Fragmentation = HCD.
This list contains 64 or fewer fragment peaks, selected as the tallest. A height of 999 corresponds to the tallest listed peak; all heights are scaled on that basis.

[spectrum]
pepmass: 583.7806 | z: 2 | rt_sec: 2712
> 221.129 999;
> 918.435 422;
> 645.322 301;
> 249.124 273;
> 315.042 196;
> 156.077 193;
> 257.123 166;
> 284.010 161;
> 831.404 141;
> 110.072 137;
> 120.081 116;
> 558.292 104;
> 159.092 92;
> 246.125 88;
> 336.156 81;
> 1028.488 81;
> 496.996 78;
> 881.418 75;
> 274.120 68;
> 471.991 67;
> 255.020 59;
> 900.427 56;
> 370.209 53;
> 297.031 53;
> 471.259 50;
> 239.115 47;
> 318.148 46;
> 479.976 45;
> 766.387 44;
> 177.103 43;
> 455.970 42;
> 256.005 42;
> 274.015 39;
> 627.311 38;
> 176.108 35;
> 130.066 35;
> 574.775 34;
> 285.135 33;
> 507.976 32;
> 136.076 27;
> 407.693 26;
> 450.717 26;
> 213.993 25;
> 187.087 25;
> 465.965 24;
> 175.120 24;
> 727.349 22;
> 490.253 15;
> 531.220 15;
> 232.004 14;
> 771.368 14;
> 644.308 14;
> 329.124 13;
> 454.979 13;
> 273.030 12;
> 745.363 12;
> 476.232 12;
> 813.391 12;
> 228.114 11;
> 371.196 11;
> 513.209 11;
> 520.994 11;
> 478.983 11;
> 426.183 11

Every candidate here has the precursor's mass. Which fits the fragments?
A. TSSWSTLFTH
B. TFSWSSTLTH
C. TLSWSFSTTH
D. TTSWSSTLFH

TFSWSSTLTH (B). Ion matches (b and y): 2 for A, 10 for B, 2 for C and 1 for D.

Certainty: 99%
Peak annotations:
- y1 +H, 156.077
- y2 +T, 257.123
- y3 +L, 370.209
- y4 +T, 471.259
- y5 +S, 558.292
- y6 +S, 645.322
- y7 +W, 831.404
- y8 +S, 918.435
- b2 +TF, 249.124
- b3 +S, 336.156
- y2-H2O, 239.115
- y6-H2O, 627.311
- y7-H2O, 813.391
- y8-H2O, 900.427
- y8-H2O^2, 450.717
- b3-H2O, 318.148
- a2, 221.129
- prec-H2O^2, 574.775
- SW-CO internal, 246.125
- SW internal, 274.120
- imm. H, 110.072
- imm. F, 120.081
- imm. W, 159.092